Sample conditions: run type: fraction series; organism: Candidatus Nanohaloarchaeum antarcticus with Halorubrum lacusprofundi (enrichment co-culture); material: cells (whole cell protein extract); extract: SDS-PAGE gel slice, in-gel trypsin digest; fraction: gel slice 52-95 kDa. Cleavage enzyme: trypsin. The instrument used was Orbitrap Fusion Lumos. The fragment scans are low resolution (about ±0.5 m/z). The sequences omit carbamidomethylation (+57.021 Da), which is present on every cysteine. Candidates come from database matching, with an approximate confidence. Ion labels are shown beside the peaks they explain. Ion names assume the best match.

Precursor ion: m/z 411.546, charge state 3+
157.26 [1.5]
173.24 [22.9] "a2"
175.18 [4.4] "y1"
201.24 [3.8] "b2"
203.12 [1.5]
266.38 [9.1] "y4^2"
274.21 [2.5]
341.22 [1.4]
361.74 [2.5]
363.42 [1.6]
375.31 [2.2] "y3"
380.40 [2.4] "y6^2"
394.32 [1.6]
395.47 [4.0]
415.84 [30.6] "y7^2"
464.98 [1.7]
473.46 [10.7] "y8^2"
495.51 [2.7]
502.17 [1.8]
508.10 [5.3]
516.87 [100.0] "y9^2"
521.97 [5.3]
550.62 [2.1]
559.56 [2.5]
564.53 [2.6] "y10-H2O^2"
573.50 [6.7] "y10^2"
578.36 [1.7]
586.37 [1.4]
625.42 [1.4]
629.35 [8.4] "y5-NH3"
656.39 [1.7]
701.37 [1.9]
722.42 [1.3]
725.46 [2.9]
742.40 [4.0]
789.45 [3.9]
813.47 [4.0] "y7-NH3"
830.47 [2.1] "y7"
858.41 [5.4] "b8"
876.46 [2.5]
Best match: SLSDAIDRAER 99%
Elemental formula: C49H85N17O20
Matched intensity: 78%
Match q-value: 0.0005
Measured neutral mass: 1231.616 Da
Residues the ladder does not order: I6-D7, A9-E10